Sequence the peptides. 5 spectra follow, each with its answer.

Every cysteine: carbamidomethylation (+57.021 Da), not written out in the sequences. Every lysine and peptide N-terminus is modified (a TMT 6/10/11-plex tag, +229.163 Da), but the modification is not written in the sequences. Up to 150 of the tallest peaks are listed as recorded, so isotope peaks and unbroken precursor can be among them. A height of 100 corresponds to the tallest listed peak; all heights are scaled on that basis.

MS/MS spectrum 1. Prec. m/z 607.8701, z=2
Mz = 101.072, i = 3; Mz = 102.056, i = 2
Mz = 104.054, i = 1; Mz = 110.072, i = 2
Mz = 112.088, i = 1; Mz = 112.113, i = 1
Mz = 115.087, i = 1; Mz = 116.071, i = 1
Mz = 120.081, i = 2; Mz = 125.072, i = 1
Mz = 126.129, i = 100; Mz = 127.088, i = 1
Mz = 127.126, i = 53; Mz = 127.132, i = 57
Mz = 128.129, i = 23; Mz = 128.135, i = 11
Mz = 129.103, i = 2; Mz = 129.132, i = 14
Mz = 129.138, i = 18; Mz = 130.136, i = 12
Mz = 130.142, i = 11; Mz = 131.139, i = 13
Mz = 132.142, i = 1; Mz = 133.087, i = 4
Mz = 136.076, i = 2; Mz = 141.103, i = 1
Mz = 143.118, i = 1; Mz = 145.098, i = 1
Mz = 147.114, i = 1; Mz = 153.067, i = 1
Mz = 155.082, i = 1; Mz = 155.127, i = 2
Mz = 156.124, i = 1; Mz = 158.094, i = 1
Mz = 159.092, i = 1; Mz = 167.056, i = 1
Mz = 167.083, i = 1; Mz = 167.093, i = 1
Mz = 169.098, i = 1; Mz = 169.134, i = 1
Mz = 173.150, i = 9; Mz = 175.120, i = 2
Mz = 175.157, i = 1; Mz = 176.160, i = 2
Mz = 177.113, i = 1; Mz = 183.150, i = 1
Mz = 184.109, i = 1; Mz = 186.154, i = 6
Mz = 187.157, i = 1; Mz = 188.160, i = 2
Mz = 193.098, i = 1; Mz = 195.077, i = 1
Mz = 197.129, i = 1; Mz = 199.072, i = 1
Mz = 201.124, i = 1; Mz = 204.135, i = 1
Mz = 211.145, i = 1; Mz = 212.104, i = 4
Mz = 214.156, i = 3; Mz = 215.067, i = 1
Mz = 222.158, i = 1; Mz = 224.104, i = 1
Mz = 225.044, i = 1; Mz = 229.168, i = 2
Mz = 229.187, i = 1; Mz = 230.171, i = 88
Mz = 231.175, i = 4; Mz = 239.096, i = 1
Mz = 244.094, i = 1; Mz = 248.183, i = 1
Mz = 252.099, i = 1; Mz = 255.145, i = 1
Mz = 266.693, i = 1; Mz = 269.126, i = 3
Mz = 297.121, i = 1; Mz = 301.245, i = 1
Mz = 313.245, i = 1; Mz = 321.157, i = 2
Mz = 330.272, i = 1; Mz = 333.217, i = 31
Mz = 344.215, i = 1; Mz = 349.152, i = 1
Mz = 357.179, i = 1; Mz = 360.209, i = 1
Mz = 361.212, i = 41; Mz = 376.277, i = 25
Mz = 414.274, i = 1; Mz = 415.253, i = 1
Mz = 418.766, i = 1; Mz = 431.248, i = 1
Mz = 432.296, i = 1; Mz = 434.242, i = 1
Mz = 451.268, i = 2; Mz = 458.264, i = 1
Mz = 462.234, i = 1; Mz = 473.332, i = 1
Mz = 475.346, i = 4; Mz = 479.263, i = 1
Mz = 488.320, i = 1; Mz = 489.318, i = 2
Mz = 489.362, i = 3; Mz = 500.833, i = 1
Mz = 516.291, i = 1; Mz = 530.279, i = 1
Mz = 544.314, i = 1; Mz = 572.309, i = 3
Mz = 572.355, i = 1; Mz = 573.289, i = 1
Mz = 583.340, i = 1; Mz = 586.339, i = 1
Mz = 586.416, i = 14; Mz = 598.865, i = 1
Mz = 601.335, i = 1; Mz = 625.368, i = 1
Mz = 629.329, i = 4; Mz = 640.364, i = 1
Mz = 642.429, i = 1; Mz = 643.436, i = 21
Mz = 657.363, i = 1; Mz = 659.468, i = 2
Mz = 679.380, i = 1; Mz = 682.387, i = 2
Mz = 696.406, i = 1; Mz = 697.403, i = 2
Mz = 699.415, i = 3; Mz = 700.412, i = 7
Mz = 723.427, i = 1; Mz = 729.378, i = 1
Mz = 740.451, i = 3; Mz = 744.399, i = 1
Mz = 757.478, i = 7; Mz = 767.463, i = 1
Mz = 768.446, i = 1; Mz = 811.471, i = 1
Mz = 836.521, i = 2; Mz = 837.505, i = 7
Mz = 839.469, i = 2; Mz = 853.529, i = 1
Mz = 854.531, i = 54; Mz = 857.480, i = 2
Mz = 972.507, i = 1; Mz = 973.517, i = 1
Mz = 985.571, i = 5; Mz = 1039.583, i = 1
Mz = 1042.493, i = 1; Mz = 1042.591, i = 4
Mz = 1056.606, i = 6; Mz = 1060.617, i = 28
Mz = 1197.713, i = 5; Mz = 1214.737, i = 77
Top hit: MPNGPLK
Match confidence: highly likely
Lower-ranked matches: none close
Modified residues: only the fixed ones; Backbone bonds with an ion: 6 of 6; Stretches of unproven order: none
Peak identities: y1 (376.277), y2 (489.362), y3 (586.416), y4 (643.436), y5 (757.478), y6 (854.531), b1 (361.212), b2 (458.264), b3 (572.309), b4 (629.329), b6 (839.469), y5-NH3 (740.451), y6-NH3 (837.505), a1 (333.217), a3 (544.314), a4 (601.335), a6 (811.471), precursor-H2O 2+ (598.865), precursor (1214.737), int PNG (269.126), int PNGPL (479.263), immonium M (104.054), tag ion (230.171), reporter (126.129), reporter (127.126), reporter (127.132), reporter (128.129), reporter (128.135), reporter (129.132), reporter (129.138), reporter (130.136), reporter (130.142), reporter (131.139), reporter iso1 (132.142), tag ion iso1 (231.175)

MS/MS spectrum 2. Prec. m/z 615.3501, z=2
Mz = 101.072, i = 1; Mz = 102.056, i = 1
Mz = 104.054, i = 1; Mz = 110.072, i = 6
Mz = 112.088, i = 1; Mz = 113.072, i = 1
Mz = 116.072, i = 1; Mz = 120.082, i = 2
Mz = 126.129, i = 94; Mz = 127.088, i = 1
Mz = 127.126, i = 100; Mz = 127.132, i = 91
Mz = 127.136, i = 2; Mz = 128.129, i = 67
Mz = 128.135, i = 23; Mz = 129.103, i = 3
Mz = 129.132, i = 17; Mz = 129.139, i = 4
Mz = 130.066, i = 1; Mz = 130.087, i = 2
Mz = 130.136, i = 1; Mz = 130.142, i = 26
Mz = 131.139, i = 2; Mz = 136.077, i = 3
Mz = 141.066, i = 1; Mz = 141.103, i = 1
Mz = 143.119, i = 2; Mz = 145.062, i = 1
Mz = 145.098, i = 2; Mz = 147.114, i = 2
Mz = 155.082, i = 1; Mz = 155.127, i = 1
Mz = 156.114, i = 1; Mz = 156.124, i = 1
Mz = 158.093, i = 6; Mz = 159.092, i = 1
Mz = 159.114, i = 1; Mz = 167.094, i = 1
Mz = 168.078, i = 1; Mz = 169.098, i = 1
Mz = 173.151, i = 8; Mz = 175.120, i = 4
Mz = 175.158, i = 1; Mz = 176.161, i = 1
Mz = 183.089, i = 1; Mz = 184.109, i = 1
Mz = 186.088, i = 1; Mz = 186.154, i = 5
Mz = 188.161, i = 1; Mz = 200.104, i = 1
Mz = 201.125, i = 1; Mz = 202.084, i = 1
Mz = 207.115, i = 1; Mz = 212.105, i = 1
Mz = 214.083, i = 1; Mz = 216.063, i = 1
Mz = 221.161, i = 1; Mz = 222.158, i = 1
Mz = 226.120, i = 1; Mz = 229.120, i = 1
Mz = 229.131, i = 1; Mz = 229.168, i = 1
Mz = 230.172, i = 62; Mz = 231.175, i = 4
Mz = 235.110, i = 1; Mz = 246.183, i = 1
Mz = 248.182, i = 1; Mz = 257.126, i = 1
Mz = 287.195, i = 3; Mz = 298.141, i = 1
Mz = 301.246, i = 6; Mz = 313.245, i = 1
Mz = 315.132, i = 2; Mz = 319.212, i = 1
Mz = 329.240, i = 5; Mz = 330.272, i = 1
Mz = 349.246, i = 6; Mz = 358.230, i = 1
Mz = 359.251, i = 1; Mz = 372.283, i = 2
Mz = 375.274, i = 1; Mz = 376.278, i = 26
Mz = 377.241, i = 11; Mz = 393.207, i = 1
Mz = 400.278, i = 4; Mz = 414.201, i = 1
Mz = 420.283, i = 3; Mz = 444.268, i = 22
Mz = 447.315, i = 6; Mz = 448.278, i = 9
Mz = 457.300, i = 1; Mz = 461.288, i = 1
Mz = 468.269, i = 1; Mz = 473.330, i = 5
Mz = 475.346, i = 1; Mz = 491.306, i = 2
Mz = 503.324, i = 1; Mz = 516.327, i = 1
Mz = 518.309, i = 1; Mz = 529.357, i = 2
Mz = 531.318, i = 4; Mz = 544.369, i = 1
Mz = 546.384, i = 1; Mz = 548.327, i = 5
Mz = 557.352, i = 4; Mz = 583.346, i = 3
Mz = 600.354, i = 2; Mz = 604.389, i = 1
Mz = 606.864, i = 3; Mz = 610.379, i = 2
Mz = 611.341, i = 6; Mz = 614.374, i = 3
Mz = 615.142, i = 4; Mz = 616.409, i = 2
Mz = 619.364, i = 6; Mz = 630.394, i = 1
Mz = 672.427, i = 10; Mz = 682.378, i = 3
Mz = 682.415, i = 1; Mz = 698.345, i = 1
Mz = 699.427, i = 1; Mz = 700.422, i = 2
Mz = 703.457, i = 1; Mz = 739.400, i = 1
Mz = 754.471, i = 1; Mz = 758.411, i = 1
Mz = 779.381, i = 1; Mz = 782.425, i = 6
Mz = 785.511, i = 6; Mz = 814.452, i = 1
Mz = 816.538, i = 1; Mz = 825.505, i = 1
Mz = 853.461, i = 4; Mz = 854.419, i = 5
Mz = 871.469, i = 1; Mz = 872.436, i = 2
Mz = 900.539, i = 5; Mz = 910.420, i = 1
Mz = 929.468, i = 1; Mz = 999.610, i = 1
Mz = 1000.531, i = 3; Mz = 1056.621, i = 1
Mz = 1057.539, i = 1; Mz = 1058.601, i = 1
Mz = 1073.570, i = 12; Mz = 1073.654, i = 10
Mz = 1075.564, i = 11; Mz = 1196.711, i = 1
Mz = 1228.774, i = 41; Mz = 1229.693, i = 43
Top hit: FAYAGDK
Match confidence: highly likely
Lower-ranked matches: none close
Modified residues: only the fixed ones; Backbone bonds with an ion: 6 of 6; Stretches of unproven order: none
Peak identities: y1 (376.278), y2 (491.306), y3 (548.327), y4 (619.364), y5 (782.425), y6 (853.461), b1 (377.241), b2 (448.278), b3 (611.341), b4 (682.378), b5 (739.400), b6 (854.419), y1-NH3 (359.251), a1 (349.246), a2 (420.283), a3 (583.346), precursor (1229.693), immonium F (120.082), immonium Y (136.077), tag ion (230.172), reporter (126.129), reporter (127.126), reporter (127.132), reporter (127.136), reporter (128.129), reporter (128.135), reporter (129.132), reporter (129.139), reporter (130.136), reporter (130.142), reporter (131.139), tag ion iso1 (231.175)

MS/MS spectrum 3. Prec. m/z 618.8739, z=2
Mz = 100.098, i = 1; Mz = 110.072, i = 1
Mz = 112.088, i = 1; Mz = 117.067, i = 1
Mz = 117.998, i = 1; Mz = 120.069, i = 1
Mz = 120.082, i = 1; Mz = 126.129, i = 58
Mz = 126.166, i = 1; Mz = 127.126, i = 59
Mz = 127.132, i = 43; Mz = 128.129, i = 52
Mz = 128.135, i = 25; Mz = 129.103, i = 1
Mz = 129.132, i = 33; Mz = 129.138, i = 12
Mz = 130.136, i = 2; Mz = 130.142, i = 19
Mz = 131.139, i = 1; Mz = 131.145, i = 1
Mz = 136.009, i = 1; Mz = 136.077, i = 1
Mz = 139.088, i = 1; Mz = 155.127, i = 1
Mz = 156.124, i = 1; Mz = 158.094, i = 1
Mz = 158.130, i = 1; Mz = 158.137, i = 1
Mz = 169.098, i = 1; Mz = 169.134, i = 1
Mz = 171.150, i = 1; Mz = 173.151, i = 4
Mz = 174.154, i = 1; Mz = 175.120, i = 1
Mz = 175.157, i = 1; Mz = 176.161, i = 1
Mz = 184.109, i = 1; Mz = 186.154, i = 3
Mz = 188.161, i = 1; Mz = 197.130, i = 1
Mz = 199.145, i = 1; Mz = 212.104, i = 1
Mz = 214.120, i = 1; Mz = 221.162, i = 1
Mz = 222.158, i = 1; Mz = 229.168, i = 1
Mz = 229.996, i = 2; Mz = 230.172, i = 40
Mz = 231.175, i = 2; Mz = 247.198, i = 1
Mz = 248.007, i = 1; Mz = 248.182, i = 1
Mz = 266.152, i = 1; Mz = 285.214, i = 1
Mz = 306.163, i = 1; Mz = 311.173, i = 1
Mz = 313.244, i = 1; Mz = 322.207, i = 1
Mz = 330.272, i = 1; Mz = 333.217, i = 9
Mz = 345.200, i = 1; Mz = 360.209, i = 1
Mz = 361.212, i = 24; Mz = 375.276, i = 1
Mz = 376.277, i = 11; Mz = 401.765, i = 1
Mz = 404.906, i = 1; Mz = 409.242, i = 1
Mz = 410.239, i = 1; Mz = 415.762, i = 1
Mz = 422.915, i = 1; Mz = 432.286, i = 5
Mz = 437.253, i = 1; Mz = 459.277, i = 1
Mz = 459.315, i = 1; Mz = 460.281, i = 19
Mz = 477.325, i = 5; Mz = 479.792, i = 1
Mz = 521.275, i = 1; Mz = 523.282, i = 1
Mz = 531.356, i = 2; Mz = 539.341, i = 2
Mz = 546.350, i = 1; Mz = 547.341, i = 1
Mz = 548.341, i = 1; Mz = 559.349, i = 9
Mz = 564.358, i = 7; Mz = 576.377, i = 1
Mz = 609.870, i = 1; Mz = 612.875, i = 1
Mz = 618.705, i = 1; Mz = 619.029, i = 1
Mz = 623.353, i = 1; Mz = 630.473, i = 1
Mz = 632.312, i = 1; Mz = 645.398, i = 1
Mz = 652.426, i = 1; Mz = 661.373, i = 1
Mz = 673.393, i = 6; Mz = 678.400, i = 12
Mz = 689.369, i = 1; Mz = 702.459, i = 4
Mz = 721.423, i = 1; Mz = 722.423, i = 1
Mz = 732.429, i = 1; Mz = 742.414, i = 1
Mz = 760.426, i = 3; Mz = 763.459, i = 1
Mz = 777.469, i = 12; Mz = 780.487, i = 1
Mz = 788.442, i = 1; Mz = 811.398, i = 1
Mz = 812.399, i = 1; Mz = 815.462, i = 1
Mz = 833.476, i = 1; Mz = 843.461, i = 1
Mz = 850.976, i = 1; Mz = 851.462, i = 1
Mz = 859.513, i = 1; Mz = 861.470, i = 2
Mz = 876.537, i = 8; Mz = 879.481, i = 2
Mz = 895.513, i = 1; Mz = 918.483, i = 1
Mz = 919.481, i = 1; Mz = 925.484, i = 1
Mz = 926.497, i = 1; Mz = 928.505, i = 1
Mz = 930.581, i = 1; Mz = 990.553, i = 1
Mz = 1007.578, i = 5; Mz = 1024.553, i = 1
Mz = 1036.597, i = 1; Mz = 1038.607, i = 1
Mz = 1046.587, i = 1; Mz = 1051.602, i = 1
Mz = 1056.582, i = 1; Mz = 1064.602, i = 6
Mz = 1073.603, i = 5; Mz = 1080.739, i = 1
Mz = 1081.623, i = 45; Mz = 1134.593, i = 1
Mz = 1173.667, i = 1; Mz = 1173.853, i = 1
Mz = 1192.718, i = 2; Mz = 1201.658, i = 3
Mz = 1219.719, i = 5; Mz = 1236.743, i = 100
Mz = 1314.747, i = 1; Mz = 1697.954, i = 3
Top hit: MVVNSTK
Match confidence: almost certain
Lower-ranked matches: none close
Modified residues: only the fixed ones; Backbone bonds with an ion: 6 of 6; Stretches of unproven order: none
Peak identities: y1 (376.277), y2 (477.325), y3 (564.358), y4 (678.400), y5 (777.469), y6 (876.537), b1 (361.212), b2 (460.281), b3 (559.349), b4 (673.393), b5 (760.426), b6 (861.470), y2-H2O (459.315), y3-H2O (546.350), y4-NH3 (661.373), y6-NH3 (859.513), b5-H2O (742.414), b6-H2O (843.461), a1 (333.217), a2 (432.286), a3 (531.356), a4 (645.398), a5 (732.429), a6 (833.476), precursor-H2O 2+ (609.870), precursor (1236.743), tag ion (230.172), reporter (126.129), reporter (127.126), reporter (127.132), reporter (128.129), reporter (128.135), reporter (129.132), reporter (129.138), reporter (130.136), reporter (130.142), reporter (131.139), reporter (131.145), tag ion iso1 (231.175)

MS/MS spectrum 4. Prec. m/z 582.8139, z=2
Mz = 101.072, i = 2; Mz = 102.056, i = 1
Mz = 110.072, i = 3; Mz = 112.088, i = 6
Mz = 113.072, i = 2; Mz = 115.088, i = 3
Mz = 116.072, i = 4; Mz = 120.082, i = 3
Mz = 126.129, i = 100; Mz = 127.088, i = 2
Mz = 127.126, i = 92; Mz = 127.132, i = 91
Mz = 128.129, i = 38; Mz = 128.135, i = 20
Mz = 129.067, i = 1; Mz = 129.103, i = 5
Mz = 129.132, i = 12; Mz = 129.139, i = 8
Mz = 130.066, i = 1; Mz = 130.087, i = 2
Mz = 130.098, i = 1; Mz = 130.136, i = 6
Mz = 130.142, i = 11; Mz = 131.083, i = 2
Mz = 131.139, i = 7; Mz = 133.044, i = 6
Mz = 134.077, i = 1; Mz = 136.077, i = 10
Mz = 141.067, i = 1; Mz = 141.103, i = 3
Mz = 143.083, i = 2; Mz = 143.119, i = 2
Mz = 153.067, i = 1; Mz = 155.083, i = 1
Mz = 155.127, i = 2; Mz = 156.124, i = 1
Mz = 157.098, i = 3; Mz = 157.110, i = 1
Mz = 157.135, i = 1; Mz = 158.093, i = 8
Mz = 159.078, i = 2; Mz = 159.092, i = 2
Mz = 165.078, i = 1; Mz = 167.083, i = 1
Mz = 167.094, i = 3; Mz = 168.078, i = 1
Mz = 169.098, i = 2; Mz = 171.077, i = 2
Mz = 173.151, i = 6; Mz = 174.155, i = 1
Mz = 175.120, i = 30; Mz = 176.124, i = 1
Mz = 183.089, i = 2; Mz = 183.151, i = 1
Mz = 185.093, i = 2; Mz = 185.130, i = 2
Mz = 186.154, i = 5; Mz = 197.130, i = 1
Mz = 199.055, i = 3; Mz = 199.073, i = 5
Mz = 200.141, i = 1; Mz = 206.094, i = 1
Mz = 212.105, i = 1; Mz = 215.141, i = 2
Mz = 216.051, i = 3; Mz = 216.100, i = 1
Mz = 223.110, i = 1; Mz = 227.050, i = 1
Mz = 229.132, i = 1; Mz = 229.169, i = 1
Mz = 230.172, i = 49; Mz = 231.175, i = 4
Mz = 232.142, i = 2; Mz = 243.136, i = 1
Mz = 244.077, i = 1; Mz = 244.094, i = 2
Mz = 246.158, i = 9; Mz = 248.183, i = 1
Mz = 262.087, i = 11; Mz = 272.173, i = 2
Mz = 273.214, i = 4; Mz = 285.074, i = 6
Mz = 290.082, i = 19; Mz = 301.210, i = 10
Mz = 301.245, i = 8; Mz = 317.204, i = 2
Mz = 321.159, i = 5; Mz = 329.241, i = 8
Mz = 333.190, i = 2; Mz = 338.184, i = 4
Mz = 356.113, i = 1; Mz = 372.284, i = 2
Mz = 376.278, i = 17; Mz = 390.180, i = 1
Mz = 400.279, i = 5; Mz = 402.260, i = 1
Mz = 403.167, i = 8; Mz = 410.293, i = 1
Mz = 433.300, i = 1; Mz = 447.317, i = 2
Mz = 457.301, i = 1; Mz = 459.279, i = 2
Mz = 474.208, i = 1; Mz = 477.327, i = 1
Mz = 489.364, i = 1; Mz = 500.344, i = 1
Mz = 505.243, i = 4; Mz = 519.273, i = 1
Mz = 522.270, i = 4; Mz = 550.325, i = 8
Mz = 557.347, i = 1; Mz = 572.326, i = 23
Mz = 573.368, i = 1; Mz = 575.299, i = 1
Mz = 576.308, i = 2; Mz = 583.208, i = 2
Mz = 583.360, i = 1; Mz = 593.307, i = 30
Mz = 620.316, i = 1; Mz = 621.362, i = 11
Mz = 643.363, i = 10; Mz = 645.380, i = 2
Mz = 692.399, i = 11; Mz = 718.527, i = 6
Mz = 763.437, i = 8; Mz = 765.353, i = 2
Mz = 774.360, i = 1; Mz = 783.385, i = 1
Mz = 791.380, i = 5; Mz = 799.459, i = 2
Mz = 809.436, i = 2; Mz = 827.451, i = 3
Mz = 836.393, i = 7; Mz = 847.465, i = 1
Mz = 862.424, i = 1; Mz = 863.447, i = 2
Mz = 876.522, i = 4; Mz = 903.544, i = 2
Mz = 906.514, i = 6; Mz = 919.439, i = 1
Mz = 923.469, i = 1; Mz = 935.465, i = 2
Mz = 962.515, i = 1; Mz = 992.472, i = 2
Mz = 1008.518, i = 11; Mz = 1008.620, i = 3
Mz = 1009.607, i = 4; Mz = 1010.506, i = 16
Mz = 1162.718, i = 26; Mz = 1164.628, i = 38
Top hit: VAGDAPSYR
Match confidence: highly likely
Lower-ranked matches: none close
Modified residues: only the fixed ones; Backbone bonds with an ion: 7 of 8; Stretches of unproven order: P6-S7
Peak identities: y1 (175.120), y2 (338.184), y4 (522.270), y5 (593.307), y7 (765.353), y8 (836.393), b1 (329.241), b2 (400.279), b3 (457.301), b4 (572.326), b5 (643.363), b7 (827.451), y1-H2O (157.110), y1-NH3 (158.093), y2-NH3 (321.159), y4-NH3 (505.243), y5-H2O (575.299), b7-H2O (809.436), a1 (301.245), a2 (372.284), a7 (799.459), precursor (1164.628), int AGD (244.094), immonium R-NH3 (112.088), immonium Y (136.077), tag ion (230.172), reporter (126.129), reporter (127.126), reporter (127.132), reporter (128.129), reporter (128.135), reporter (129.132), reporter (129.139), reporter (130.136), reporter (130.142), reporter (131.139), y1 iso1 (176.124), tag ion iso1 (231.175)

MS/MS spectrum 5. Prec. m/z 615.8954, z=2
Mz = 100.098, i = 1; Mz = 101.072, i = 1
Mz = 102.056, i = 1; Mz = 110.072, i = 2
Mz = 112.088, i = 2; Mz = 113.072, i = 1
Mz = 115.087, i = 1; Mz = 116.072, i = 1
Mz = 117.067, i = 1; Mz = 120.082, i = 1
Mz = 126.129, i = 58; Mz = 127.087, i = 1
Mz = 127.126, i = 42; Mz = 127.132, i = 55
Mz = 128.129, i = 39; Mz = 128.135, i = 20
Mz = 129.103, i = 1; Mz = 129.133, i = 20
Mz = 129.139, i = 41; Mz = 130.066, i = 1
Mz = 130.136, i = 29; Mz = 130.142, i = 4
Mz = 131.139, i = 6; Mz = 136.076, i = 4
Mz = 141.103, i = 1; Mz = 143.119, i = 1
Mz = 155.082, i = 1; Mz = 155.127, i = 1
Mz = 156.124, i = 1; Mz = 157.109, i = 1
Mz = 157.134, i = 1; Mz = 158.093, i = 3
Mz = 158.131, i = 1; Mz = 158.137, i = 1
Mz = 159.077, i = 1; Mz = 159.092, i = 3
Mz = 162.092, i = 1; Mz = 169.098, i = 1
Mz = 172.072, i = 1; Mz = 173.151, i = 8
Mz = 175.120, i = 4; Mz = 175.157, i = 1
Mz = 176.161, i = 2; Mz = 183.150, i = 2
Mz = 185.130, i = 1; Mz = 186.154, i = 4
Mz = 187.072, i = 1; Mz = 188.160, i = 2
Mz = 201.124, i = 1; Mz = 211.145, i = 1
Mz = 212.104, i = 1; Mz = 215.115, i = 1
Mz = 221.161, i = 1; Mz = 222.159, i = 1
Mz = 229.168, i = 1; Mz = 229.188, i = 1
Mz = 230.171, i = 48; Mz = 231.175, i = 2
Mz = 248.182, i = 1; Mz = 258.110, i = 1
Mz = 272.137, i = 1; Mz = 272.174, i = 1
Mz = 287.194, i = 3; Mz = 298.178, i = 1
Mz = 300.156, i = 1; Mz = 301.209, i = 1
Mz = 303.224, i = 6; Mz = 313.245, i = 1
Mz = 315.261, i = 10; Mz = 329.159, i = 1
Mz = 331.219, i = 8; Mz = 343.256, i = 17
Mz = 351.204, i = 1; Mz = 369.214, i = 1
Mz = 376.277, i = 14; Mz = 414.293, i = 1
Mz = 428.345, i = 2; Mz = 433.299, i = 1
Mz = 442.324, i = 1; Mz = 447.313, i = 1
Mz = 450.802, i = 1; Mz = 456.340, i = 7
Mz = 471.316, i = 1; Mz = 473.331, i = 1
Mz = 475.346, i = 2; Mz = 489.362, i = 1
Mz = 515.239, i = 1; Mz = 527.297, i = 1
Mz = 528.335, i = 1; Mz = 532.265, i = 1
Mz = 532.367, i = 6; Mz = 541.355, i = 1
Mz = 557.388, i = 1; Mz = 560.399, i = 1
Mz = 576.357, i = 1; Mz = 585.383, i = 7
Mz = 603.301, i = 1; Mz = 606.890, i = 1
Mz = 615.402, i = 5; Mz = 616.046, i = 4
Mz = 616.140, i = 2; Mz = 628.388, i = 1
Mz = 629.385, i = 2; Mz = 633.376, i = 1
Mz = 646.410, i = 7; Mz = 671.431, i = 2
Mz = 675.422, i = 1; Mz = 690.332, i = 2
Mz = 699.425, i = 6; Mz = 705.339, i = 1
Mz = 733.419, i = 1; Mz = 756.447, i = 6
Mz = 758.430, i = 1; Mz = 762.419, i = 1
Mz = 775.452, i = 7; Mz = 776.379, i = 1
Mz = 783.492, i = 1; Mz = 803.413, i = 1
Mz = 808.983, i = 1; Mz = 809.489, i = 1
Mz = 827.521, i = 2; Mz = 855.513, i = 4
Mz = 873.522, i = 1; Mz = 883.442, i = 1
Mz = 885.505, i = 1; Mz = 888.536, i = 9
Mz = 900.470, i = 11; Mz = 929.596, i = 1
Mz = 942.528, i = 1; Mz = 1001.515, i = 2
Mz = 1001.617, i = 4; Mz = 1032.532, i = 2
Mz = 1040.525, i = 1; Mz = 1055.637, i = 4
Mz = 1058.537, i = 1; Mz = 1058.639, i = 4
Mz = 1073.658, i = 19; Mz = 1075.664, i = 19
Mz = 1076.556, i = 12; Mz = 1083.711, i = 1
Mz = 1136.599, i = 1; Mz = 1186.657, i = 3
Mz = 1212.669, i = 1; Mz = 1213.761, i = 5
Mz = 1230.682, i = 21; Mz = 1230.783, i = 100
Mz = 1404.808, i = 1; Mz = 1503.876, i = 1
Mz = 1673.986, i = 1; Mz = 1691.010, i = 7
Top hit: LLENGVK
Match confidence: highly likely
Lower-ranked matches: none close
Modified residues: only the fixed ones; Backbone bonds with an ion: 6 of 6; Stretches of unproven order: none
Peak identities: y1 (376.277), y2 (475.346), y3 (532.367), y4 (646.410), y5 (775.452), y6 (888.536), b1 (343.256), b2 (456.340), b3 (585.383), b4 (699.425), b5 (756.447), b6 (855.513), y4-NH3 (629.385), y5-NH3 (758.430), a1 (315.261), a2 (428.345), a3 (557.388), a4 (671.431), a6 (827.521), precursor-H2O 2+ (606.890), precursor (1230.783), immonium E (102.056), tag ion (230.171), reporter (126.129), reporter (127.126), reporter (127.132), reporter (128.129), reporter (128.135), reporter (129.133), reporter (129.139), reporter (130.136), reporter (130.142), reporter (131.139), tag ion iso1 (231.175)

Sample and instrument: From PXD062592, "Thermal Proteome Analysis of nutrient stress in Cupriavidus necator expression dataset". Sample organism: Cupriavidus necator H16. Enzyme: trypsin. Run on Q Exactive. Processing: isotope clusters collapsed and converted to charge 1; other peaks left as measured.